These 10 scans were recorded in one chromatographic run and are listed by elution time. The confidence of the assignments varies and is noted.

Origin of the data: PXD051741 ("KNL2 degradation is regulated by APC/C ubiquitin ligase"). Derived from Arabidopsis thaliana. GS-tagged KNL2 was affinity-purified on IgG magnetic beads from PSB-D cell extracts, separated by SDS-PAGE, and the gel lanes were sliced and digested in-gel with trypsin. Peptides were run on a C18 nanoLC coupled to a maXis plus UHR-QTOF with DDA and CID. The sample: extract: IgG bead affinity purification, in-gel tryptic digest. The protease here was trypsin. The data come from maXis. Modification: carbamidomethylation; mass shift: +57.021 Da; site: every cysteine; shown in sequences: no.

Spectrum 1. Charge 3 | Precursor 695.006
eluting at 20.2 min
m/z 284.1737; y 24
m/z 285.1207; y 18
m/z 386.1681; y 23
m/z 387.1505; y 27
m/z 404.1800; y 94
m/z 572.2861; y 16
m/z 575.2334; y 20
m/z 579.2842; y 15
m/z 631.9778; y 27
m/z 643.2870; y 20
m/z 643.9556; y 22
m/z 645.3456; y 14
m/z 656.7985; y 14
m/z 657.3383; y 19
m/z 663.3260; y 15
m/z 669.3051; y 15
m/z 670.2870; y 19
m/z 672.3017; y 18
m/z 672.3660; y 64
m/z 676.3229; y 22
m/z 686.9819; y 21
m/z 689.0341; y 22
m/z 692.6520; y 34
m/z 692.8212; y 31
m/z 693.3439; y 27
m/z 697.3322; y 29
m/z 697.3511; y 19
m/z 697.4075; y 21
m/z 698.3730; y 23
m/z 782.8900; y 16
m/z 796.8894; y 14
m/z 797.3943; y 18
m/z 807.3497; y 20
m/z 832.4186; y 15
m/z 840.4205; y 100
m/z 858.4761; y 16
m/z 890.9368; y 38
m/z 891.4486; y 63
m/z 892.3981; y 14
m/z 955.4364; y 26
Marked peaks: 284.1737 y2, 672.3660 y6, 858.4761 y8, 840.4205 y17(2+), 890.9368 y18(2+), 404.1800 b4, 656.7985 b14(2+), 579.2842 y12-NH3(2+), 782.8900 y16-H2O(2+), 285.1207 b3-H2O, 386.1681 b4-H2O, 387.1505 b4-NH3, 892.3981 b9-NH3, 697.3322 b15-H2O(2+)
Proposed sequence: SSQTPSPSHSASASVTSSLHK
Confidence: good
Formula: C85H139N27O34
Matched intensity: 46%
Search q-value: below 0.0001

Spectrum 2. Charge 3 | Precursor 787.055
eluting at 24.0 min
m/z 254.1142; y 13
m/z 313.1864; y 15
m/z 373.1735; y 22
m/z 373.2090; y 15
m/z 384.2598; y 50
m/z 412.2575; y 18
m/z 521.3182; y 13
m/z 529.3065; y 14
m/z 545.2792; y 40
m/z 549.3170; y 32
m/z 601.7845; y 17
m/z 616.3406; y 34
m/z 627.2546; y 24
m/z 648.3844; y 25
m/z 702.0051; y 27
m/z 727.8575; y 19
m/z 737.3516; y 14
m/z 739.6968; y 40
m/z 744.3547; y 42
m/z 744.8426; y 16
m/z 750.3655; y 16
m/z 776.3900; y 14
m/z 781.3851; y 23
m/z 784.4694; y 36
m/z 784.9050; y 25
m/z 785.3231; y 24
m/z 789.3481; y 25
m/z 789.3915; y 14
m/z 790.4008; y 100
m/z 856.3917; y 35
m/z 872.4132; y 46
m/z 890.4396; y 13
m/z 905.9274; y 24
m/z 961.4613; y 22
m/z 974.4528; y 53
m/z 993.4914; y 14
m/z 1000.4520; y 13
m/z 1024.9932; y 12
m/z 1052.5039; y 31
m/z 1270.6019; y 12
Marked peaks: 373.2090 y3, 529.3065 y4, 616.3406 y5, 961.4613 y8, 545.2792 y9(2+), 856.3917 y15(2+), 905.9274 y16(2+), 974.4528 y17(2+), 1052.5039 y19(2+), 702.0051 y19(3+), 739.6968 y20(3+), 313.1864 b4, 412.2575 b5, 549.3170 b6, 648.3844 b7, 1270.6019 b13, 750.3655 b15(2+), 872.4132 b17(2+), 384.2598 a5, 521.3182 a6, 781.3851 parent-NH3(3+), 373.1735 int EDK
Proposed sequence: AALGVHVSAYGEDKTEDSRPEK
Confidence: firm
Formula: C100H159N29O37
Matched intensity: 58%
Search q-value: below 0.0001

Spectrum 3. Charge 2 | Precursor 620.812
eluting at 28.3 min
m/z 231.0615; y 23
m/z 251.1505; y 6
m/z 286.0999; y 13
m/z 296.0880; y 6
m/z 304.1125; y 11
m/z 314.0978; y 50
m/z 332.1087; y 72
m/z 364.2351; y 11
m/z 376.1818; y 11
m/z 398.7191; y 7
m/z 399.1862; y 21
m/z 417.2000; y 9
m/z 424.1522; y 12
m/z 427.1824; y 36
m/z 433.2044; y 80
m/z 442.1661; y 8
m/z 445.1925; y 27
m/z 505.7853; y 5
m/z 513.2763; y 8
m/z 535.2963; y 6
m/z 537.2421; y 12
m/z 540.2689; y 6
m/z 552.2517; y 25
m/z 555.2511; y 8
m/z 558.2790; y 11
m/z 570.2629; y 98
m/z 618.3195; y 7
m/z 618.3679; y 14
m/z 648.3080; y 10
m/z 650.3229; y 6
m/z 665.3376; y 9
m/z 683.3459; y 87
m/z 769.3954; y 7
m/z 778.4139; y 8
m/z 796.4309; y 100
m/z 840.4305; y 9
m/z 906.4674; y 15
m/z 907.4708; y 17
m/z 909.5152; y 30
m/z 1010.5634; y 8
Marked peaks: 376.1818 y4, 433.2044 y5, 570.2629 y6, 683.3459 y7, 796.4309 y8, 398.7191 y8(2+), 909.5152 y9, 1010.5634 y10, 505.7853 y10(2+), 231.0615 b2, 332.1087 b3, 445.1925 b4, 558.2790 b5, 552.2517 y6-H2O, 665.3376 y7-H2O, 778.4139 y8-H2O, 314.0978 b3-H2O, 427.1824 b4-H2O, 540.2689 b5-H2O, 304.1125 a3, 417.2000 a4, 251.1505 int LH, 364.2351 int ILH
Proposed sequence: DDTIILHGGGDK
Confidence: firm
Formula: C52H85N15O20
Matched intensity: 80%
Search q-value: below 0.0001

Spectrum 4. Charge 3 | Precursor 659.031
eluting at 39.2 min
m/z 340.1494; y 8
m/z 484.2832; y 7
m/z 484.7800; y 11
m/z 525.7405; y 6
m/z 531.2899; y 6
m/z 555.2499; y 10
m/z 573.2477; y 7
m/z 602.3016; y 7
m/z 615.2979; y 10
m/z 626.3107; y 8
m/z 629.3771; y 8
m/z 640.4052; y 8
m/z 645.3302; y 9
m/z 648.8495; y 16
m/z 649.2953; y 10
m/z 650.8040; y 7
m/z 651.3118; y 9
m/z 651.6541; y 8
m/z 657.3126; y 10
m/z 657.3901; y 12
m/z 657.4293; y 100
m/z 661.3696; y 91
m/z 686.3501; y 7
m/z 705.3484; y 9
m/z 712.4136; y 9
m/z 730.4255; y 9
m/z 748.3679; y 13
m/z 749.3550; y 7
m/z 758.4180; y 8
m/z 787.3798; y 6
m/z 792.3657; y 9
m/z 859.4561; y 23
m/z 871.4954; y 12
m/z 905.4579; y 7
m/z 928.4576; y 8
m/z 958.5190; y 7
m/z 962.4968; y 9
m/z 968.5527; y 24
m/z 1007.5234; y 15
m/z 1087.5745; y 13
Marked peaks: 871.4954 y8, 968.5527 y9, 484.7800 y9(2+), 629.3771 b5, 730.4255 b6, 1007.5234 b8, 712.4136 b6-H2O, 686.3501 b12-NH3(2+)
Proposed sequence: RYPLVTYNPGVQINNVK
Confidence: good
Formula: C90H143N25O25
Matched intensity: 17%
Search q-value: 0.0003

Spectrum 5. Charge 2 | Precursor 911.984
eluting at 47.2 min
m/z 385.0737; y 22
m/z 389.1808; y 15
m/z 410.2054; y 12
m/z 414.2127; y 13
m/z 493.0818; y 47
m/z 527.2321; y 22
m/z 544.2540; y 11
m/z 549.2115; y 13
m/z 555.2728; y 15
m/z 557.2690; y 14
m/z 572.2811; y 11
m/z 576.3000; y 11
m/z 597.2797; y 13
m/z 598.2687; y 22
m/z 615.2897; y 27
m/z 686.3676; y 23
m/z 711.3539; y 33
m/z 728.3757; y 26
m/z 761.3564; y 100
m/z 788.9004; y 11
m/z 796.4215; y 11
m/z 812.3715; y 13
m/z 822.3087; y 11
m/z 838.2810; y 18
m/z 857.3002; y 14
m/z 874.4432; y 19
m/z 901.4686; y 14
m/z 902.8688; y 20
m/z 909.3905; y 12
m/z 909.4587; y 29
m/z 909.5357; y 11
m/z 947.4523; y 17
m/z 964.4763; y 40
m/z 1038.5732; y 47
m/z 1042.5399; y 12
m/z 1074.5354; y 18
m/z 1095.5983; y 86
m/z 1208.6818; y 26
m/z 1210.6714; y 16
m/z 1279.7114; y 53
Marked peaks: 1038.5732 y9, 1095.5983 y10, 1208.6818 y11, 1279.7114 y12, 544.2540 b6, 615.2897 b7, 728.3757 b8, 527.2321 b6-NH3, 597.2797 b7-H2O, 598.2687 b7-NH3, 711.3539 b8-NH3
Proposed sequence: MGNAGIAIGPSTWHALVK
Confidence: tentative

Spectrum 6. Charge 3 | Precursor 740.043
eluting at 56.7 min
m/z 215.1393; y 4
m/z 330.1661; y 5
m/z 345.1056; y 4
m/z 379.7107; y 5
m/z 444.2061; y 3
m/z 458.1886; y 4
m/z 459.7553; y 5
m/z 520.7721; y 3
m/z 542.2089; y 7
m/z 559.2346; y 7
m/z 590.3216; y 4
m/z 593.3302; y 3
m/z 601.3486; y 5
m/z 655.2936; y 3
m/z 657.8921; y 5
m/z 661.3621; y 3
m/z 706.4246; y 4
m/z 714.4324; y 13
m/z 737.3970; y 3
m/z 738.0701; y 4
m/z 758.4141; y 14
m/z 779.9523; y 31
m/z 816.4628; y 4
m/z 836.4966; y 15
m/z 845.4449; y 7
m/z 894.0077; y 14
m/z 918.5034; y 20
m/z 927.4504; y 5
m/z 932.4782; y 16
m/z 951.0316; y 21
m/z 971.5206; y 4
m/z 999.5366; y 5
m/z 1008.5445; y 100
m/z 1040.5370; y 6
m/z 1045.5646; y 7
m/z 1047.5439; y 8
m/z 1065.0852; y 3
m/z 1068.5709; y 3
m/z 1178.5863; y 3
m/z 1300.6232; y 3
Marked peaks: 706.4246 y6, 918.5034 y8, 459.7553 y8(2+), 1047.5439 y9, 1178.5863 y10, 927.4504 b9, 1040.5370 b10, 520.7721 b10(2+), 1300.6232 b12
Proposed sequence: SSLHTISSNLMEPDFSLLAR
Confidence: good
Formula: C96H156N26O32S
Matched intensity: 15%
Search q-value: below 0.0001

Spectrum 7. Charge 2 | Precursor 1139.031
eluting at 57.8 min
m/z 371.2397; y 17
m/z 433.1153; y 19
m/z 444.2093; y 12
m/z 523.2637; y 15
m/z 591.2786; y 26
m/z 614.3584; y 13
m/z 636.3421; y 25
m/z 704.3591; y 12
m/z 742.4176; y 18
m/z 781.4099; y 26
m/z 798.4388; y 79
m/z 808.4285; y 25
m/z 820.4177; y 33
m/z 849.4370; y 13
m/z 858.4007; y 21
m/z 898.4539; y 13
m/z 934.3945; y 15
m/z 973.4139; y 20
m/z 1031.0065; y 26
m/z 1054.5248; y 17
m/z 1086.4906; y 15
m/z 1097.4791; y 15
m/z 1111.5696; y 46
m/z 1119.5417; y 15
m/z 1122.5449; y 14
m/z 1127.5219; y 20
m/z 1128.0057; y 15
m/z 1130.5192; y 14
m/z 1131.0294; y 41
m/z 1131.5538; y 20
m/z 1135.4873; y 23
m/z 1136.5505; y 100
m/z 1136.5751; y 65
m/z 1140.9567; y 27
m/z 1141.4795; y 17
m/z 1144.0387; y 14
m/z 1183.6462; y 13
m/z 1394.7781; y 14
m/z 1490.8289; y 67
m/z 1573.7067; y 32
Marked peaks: 858.4007 y7, 973.4139 y8, 1086.4906 y9, 1573.7067 y14, 444.2093 b4, 591.2786 b5, 704.3591 b6, 1130.5192 parent-NH3(2+)
Proposed sequence: TNEVFIGNTNTIDGCATFFR
Confidence: good
Formula: C99H149N27O33S
Matched intensity: 15%
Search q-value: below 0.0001

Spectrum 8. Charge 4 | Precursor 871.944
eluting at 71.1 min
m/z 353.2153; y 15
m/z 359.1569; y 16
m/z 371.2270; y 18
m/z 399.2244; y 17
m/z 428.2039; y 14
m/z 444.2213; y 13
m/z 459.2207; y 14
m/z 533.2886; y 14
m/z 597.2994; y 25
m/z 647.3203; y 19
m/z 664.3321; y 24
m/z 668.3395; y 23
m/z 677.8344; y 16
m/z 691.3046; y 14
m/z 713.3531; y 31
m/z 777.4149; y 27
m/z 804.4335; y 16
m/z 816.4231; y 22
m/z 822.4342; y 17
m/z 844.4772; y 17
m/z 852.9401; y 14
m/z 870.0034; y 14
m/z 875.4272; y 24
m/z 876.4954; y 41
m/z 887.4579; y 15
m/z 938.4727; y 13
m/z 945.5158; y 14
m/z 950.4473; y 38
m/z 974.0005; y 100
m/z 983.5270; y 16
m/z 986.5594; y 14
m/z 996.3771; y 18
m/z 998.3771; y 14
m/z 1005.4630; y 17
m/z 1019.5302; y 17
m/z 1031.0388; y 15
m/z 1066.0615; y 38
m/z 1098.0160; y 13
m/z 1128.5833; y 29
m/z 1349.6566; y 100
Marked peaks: 533.2886 y5, 844.4772 y8, 1128.5833 y10, 938.4727 y17(2+), 974.0005 y18(2+), 1066.0615 y20(2+), 664.3321 b7, 777.4149 b8, 876.4954 b9, 677.8344 b13(2+), 713.3531 b14(2+), 945.5158 b10-H2O, 359.1569 int ATAD
Proposed sequence: AHAIGVDLVSFDEALATADFISLHM(ox)PLTPTTSK
Confidence: good
Formula: C156H246N38O50S
Matched intensity: 41%
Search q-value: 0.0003

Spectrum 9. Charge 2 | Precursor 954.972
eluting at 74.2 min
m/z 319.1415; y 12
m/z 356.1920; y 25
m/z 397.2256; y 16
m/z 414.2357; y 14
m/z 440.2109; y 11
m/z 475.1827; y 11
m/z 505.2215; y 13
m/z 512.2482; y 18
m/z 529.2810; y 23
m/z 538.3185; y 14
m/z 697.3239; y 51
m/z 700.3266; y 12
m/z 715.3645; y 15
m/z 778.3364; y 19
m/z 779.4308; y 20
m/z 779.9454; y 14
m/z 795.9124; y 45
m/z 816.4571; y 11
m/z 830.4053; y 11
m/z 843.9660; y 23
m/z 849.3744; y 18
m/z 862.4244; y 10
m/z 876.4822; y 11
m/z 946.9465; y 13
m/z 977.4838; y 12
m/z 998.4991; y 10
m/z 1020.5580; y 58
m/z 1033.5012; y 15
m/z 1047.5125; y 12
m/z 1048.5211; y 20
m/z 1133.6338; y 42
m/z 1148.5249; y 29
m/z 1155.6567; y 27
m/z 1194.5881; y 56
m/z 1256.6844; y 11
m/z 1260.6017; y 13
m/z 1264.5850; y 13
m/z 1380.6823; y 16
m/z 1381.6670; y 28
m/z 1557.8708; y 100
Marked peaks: 1047.5125 y9, 1194.5881 y10, 1380.6823 y11, 795.9124 y13(2+), 319.1415 b3, 529.2810 b5, 715.3645 b6, 862.4244 b7, 512.2482 b5-NH3, 397.2256 int PLW
Proposed sequence: FGNPLWFSDDDILELK
Confidence: good
Formula: C90H129N19O27
Matched intensity: 25%
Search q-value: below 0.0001

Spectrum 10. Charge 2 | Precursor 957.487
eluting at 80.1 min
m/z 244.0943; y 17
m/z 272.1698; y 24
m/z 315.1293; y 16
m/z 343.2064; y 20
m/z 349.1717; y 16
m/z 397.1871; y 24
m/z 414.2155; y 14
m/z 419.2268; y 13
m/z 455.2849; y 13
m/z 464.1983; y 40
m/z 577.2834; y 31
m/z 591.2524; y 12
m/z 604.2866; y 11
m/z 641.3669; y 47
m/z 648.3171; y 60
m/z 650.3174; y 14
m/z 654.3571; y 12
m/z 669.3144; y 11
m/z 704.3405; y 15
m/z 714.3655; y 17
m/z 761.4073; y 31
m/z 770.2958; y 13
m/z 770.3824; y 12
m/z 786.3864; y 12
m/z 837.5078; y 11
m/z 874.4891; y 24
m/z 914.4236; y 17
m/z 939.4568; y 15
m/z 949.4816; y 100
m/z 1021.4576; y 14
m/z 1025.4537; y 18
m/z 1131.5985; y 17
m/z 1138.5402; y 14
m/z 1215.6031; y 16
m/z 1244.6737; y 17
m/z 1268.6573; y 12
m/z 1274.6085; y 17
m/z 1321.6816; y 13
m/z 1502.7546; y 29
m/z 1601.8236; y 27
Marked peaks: 641.3669 b5, 315.1293 y3-H2O
Proposed sequence: VELWLPAFPAAVSEANEA
Confidence: tentative